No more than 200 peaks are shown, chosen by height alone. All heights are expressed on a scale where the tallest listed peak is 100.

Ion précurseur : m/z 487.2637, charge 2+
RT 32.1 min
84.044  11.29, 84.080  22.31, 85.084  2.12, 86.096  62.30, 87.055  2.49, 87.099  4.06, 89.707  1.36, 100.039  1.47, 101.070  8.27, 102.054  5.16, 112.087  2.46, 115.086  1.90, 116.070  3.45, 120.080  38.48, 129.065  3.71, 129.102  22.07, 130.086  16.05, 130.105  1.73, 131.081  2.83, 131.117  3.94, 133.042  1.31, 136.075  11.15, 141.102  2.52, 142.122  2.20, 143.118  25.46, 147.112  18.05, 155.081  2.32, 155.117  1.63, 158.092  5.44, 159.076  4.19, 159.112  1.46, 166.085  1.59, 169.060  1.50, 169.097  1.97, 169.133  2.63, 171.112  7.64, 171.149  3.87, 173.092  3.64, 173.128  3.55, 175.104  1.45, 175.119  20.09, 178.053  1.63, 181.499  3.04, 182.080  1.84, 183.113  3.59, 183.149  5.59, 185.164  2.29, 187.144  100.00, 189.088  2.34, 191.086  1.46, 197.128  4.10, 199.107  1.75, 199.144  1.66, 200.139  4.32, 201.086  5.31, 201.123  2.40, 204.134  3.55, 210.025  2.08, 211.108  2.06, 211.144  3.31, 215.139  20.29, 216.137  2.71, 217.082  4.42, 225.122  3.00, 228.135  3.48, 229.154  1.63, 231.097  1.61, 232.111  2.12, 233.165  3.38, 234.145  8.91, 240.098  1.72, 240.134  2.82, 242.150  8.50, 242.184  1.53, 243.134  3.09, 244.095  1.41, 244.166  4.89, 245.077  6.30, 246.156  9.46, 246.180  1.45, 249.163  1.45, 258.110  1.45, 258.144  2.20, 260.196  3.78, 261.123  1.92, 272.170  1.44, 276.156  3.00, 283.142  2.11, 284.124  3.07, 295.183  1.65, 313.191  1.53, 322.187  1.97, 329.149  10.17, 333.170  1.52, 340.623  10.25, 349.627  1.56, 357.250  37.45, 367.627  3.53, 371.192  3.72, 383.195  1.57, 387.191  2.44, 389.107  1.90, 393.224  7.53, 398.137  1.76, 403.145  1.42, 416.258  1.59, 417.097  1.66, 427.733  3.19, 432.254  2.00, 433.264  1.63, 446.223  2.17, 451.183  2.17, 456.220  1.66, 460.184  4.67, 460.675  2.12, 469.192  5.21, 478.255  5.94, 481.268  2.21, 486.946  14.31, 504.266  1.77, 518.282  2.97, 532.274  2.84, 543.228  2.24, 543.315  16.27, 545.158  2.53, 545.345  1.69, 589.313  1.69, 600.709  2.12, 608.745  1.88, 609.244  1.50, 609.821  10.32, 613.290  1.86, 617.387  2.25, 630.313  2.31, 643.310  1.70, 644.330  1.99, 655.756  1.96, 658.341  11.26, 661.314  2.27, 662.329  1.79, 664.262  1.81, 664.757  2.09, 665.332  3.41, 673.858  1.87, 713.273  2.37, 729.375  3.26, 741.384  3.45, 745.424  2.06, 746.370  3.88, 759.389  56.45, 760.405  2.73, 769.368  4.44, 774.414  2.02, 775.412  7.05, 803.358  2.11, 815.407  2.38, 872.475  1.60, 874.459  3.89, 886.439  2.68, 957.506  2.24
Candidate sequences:
1. TLTDGEPLK: secure, 99%
Modifications: none; Chemical formula: C42H72N10O16; Cleavages seen: 7 of 8; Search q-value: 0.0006; Protein: 16S rRNA (cytosine(967)-C(5))-methyltransferase (KIW84_020182, A0A9D4Y5N2); Taxon: Pisum sativum; Order not shown by the fragments: G5-E6
Annotated peaks: 84.04 E-H2O immonium; 84.08 K-NH3 immonium; 85.08 K-NH3 immonium M+1; 86.10 L/I immonium; 87.10 L/I immonium M+1; 102.05 E immonium; 129.10 y1-H2O; 130.09 y1-NH3; 130.11 y1-H2O M+1; 147.11 y1; 183.15 int. PL-CO; 187.14 a2; 189.09 int. TD-CO; 197.13 b2-H2O; 211.14 int. PL; 215.14 b2; 217.08 int. TD; 260.20 y2; 284.12 int. GEP; 357.25 y3; 371.19 y7-H2O(2+); 403.15 int. TDGE; 427.73 y8-H2O(2+); 478.26 precursor-H2O(2+); 543.32 y5; 658.34 y6; 741.38 y7-H2O; 759.39 y7; 872.48 y8

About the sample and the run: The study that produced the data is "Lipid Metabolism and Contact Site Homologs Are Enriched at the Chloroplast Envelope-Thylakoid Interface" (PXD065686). Biological source: Lathyrus oleraceus. Sample conditions: material: chloroplast membrane fraction; extract: sucrose gradient membrane fraction, in-gel tryptic digest. Cleaved with trypsin. Measurements were performed with Orbitrap Eclipse as the instrument.